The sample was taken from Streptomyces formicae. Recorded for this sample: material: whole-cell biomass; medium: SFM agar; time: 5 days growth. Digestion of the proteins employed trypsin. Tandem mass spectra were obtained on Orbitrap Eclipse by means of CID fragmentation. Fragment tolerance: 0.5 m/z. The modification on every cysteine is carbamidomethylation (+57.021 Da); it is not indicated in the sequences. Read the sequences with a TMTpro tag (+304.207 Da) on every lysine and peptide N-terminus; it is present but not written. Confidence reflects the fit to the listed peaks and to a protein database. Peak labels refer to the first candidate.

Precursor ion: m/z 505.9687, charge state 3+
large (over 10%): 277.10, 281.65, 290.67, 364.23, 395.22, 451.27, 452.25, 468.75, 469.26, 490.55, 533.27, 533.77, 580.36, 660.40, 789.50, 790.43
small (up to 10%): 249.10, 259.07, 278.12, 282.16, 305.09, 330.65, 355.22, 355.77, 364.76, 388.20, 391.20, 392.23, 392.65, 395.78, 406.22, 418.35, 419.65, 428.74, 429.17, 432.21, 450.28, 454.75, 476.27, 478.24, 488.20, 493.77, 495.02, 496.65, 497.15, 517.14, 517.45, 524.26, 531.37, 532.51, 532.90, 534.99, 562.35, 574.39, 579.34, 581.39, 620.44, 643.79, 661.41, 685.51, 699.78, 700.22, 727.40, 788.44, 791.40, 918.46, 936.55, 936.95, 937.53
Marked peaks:
- y1, 451.27
- y2, 580.36
- y2^2, 290.67
- y3, 727.40
- y3^2, 364.23
- y4^2, 428.74
- b1, 418.35
- b2, 531.37
- b3, 660.40
- b4, 789.50
- b4^2, 395.22
- b5, 936.55
- b5^2, 468.75
- b6^2, 533.27
- y2-18, 562.35
- y1 13C, 452.25
- b2 13C, 532.51
- y2 13C, 581.39
- b3 13C, 661.41
- b4 13C, 790.43
Rank 1: LLEEFEK (confidence 0.99)
Mods: only the fixed ones; Chemical formula: C58[13C]14H116N10[15N]4O20; Precursor mass error: +0.1 ppm; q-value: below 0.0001; Protein's organism: Streptomyces formicae; Measured neutral mass: 1514.884 Da